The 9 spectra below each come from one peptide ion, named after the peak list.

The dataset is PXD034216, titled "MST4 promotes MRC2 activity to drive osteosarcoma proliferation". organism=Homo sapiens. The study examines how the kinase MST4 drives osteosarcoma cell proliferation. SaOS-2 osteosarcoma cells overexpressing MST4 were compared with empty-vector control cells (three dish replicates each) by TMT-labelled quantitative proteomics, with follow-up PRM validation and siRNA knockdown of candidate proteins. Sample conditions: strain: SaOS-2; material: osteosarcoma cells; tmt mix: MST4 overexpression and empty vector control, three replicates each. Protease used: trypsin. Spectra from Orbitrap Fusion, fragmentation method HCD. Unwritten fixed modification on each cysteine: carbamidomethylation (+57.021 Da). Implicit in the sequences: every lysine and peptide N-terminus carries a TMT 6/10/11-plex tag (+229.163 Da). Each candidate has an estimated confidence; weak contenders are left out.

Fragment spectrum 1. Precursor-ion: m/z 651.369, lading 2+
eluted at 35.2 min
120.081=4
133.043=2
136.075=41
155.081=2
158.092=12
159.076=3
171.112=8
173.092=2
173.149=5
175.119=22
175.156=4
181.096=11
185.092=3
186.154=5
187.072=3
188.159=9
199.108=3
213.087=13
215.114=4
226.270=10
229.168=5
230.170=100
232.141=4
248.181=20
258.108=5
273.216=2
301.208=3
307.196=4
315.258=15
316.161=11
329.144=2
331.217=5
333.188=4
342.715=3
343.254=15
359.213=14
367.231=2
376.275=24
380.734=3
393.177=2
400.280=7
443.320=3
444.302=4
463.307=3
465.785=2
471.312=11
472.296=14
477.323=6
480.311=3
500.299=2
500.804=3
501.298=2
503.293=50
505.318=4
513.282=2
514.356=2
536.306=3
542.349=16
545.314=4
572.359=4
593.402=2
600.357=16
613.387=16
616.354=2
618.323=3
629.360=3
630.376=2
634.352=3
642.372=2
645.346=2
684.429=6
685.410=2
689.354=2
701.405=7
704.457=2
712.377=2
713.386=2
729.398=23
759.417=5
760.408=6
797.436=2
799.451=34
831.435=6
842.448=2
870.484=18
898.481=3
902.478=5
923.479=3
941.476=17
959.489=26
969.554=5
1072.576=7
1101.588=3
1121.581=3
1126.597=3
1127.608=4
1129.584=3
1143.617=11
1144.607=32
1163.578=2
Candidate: LGAAAADAVTGR
Est. probability: 99%
Bond coverage: 11 of 11 | Order taken from the database: none
Explained peaks:
158.092 → y1-NH3+
175.119 → y1+
215.114 → y2-NH3+
230.170 → tag ion
232.141 → y2+
258.108 → internal AAD
315.258 → a1+
316.161 → y3-NH3+
329.144 → internal AAAD
333.188 → y3+
343.254 → b1+
400.280 → b2+
443.320 → a3+
471.312 → b3+
503.293 → y5+
514.356 → a4+
542.349 → b4+
613.387 → b5+
618.323 → y6+
642.372 → precursor-H2O++
684.429 → b6+
689.354 → y7+
760.408 → y8+
799.451 → b7+
831.435 → y9+
870.484 → b8+
902.478 → y10+
941.476 → y11-H2O+
959.489 → y11+
969.554 → b9+
1127.608 → b11+

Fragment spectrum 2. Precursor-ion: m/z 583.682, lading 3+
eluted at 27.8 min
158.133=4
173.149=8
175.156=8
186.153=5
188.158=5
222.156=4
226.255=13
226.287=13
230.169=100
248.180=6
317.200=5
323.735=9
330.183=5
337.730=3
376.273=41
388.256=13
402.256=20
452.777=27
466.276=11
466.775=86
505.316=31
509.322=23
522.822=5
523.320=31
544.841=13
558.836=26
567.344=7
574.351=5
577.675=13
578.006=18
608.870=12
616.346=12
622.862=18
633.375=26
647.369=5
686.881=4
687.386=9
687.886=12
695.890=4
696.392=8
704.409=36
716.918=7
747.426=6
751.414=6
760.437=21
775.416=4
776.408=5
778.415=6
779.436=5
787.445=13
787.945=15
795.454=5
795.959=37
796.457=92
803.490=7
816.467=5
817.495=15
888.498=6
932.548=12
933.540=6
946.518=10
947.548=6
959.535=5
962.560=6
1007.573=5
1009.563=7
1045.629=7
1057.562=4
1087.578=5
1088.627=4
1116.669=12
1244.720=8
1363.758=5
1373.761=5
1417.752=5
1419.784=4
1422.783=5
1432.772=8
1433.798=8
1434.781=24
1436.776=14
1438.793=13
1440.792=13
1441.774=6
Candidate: SKEELAQEK
Est. probability: 99%
Bond coverage: 8 of 8 | Order taken from the database: none
Explained peaks:
230.169 → tag ion
317.200 → b1+
337.730 → b2++
376.273 → y1+
402.256 → b3++
466.775 → b4++
505.316 → y2+
523.320 → b5++
558.836 → b6++
577.675 → precursor-H2O+++
578.006 → precursor-NH3+++
616.346 → y3-NH3+
622.862 → b7++
633.375 → y3+
687.386 → b8++
687.886 → b8++ isotope
704.409 → y4+
716.918 → y8++
803.490 → b3+
817.495 → y5+
932.548 → b4+
1045.629 → b5+
1057.562 → y7-H2O+
1116.669 → b6+
1244.720 → b7+
1373.761 → b8+

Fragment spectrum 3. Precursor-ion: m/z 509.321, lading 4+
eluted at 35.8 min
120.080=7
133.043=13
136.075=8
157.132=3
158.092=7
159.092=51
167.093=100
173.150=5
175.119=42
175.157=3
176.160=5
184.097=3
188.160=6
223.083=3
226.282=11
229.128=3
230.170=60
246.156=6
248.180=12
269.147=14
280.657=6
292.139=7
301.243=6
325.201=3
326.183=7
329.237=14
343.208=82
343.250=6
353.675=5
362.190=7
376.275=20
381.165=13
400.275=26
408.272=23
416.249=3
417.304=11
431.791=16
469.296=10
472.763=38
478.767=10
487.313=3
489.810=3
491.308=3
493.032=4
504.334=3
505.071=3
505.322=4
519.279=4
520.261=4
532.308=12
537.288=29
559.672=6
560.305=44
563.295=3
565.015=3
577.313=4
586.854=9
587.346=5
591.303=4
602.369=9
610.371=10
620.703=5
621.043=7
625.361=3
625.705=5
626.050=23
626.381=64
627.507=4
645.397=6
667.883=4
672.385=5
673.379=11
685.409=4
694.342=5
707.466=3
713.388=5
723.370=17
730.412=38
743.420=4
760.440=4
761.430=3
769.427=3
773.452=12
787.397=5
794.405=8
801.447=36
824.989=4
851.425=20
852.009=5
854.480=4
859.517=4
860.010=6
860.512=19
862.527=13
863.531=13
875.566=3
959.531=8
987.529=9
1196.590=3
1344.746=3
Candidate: LKDLEDKEK
Est. probability: 90%
Bond coverage: 6 of 8 | Order taken from the database: L4-D6
Explained peaks:
230.170 → tag ion
343.250 → b1+
376.275 → y1+
408.272 → b3++
431.791 → y3++
487.313 → y2-H2O+
505.071 → precursor-NH3++++
505.322 → y2+
586.854 → b6++
610.371 → y6++
667.883 → y7++

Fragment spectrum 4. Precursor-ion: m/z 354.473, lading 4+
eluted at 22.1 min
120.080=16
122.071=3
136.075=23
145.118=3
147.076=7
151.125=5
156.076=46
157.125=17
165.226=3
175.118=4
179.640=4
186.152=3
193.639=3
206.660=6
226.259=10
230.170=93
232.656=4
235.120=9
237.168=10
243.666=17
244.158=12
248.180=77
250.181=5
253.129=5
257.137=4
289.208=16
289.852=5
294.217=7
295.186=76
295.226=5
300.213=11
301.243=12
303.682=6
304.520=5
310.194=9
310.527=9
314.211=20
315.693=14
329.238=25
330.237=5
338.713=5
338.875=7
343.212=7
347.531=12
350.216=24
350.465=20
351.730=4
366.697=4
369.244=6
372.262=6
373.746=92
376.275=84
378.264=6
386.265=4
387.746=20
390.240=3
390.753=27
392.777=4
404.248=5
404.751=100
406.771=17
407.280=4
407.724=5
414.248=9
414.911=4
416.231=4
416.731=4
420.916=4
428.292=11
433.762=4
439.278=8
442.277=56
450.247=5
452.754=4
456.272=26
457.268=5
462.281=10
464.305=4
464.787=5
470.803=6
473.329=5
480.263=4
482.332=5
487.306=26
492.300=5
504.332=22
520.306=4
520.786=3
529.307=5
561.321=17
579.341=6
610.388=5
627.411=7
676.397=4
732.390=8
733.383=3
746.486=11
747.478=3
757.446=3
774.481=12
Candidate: RLQFHQK
Est. probability: 99%
Bond coverage: 6 of 6 | Order taken from the database: none
Explained peaks:
120.080 → F immonium
193.639 → b1++
230.170 → tag ion
244.158 → y2-NH3++
250.181 → b2++
304.520 → b5+++
314.211 → b3++
350.216 → precursor-NH3++++
350.465 → precursor-NH3++++ isotope
376.275 → y1+
386.265 → b1+
387.746 → b4++
450.247 → y5-NH3++
456.272 → b5++
482.332 → b2-NH3+
487.306 → y2-NH3+
504.332 → y2+
520.306 → b6++
610.388 → b3-NH3+
627.411 → b3+
746.486 → a4+
757.446 → b4-NH3+
774.481 → b4+

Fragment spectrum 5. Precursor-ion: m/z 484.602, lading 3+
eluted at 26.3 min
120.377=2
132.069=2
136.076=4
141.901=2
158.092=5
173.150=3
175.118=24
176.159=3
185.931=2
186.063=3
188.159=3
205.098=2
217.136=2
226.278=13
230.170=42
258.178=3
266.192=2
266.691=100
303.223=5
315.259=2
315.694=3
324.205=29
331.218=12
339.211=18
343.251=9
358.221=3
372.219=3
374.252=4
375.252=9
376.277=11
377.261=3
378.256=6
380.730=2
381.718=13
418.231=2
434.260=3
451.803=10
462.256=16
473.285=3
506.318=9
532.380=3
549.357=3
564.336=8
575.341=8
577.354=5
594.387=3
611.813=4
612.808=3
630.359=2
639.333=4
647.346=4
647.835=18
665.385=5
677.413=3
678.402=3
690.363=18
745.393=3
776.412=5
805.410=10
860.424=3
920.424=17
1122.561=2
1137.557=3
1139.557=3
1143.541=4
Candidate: TMLDDDKR
Est. probability: 99%
Bond coverage: 7 of 7 | Order taken from the database: none
Explained peaks:
158.092 → y1-NH3+
175.118 → y1+
230.170 → tag ion
258.178 → y2-NH3++
266.691 → y2++
303.223 → a1+
315.694 → y3-NH3++
324.205 → y3++
331.218 → b1+
381.718 → y4++
434.260 → a2+
462.256 → b2+
532.380 → y2+
575.341 → b3+
639.333 → b7++
690.363 → b4+
745.393 → y4-NH3+
860.424 → y5-NH3+
920.424 → b6+

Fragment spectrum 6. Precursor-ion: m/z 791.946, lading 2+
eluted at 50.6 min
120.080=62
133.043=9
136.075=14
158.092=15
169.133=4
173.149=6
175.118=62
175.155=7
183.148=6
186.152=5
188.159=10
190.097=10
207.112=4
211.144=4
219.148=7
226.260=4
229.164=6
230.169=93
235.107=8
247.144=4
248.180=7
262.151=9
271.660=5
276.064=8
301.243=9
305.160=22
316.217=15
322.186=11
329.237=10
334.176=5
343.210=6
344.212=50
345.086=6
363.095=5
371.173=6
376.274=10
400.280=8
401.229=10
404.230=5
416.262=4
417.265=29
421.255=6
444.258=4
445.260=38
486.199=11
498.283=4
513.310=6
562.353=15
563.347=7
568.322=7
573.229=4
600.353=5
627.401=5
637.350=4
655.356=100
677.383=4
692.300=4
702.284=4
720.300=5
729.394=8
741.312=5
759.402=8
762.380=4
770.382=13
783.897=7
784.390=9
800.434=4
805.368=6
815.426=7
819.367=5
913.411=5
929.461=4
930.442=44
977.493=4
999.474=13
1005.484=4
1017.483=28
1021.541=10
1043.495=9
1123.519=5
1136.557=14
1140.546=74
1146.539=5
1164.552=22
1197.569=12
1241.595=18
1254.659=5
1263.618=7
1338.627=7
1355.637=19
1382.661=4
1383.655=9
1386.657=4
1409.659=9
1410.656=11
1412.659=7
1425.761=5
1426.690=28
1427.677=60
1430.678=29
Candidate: VAYTEIDWK
Est. probability: 90%
Bond coverage: 6 of 8 | Order taken from the database: T4-I6
Explained peaks:
136.075 → Y immonium
230.169 → tag ion
301.243 → a1+
329.237 → b1+
376.274 → y1+
400.280 → b2+
562.353 → y2+
563.347 → b3+
677.383 → y3+
1021.541 → b7+
1254.659 → y8+

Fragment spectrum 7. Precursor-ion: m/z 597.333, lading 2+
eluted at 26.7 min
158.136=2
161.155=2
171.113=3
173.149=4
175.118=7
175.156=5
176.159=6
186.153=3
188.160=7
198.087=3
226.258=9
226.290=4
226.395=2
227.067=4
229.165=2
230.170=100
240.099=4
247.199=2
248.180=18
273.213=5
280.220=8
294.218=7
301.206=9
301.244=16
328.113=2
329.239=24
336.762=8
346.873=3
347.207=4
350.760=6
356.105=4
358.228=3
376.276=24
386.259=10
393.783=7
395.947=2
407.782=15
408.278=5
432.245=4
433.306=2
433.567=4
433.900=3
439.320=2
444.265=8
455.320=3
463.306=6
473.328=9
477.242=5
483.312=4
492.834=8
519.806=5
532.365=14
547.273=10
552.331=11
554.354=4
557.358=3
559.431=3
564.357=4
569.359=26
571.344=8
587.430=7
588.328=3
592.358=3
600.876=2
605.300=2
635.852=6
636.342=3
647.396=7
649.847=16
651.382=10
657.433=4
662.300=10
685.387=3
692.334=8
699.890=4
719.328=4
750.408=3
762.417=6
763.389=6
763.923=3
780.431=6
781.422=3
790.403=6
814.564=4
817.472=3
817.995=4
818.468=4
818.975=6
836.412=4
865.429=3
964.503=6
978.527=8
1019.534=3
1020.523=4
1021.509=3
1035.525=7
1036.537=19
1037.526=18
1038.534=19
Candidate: AMDDGVK
Est. probability: 90%
Bond coverage: 6 of 6 | Order taken from the database: none
Explained peaks:
230.170 → tag ion
273.213 → a1+
301.206 → b1+
376.276 → y1+
432.245 → b2+
532.365 → y3+
547.273 → b3+
588.328 → precursor-H2O++
647.396 → y4+
662.300 → b4+
719.328 → b5+
762.417 → y5+

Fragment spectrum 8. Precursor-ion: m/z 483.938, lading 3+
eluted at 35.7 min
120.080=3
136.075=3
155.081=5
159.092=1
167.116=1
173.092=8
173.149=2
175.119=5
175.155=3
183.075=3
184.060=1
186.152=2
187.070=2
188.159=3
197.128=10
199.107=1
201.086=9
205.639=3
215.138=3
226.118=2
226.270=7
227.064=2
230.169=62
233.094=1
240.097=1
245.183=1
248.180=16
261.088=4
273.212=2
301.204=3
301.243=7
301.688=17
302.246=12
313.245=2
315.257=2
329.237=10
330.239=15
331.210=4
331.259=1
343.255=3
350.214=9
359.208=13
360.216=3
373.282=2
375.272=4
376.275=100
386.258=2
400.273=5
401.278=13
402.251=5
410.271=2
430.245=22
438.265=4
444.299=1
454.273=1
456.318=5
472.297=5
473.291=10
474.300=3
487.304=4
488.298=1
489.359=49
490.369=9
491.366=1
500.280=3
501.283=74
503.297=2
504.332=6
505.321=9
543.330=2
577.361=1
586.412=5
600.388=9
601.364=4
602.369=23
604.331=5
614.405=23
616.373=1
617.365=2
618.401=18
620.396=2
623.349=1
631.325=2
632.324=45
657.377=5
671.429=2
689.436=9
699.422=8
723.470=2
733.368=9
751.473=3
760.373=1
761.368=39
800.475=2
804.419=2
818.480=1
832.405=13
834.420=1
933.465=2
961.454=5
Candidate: EAAMEAEIK
Est. probability: 99%
Bond coverage: 8 of 8 | Order taken from the database: none
Explained peaks:
173.092 → internal EA-CO
183.075 → internal EA-H2O
201.086 → internal EA
230.169 → tag ion
233.094 → internal ME-CO
245.183 → y2++
261.088 → internal ME
359.208 → b1+
376.275 → y1+
402.251 → a2+
430.245 → b2+
473.291 → a3+
489.359 → y2+
501.283 → b3+
600.388 → y3-H2O+
604.331 → a4+
618.401 → y3+
632.324 → b4+
671.429 → y4-H2O+
689.436 → y4+
733.368 → a5+
761.368 → b5+
800.475 → y5-H2O+
818.480 → y5+
832.405 → b6+
961.454 → b7+

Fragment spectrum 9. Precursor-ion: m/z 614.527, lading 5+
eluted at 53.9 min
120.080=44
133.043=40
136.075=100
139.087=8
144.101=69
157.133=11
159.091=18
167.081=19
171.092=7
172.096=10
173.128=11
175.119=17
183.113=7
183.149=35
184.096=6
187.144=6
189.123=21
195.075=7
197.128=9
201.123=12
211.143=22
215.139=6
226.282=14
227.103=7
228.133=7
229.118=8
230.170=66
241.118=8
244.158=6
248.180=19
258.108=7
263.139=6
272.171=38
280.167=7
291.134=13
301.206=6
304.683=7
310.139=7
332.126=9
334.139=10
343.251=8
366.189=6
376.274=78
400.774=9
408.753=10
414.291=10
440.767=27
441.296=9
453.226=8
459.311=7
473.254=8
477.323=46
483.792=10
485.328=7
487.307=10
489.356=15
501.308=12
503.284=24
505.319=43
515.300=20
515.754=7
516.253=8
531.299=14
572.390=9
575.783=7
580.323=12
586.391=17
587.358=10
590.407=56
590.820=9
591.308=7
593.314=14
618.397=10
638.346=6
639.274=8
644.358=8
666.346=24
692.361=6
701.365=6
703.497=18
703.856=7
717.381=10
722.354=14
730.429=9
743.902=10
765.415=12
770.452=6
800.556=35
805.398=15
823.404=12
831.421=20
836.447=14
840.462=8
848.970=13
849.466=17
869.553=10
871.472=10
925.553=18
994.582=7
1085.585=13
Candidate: TFDETVSTYVPLAQQVEDFHKR
Est. probability: 90%
Bond coverage: 9 of 21 | Order taken from the database: T1-D3, V6-V10, P11-L12, A13-Q14, V16-D18, F19-K21
Explained peaks:
120.080 → F immonium
136.075 → Y immonium
175.119 → y1+
230.170 → tag ion
408.753 → y4++
580.323 → y7++
593.314 → b3+
644.358 → y8++
722.354 → b4+
743.902 → y10++
805.398 → b5-H2O+
823.404 → b5+
840.462 → y12-NH3++
848.970 → y12++
849.466 → y12++ isotope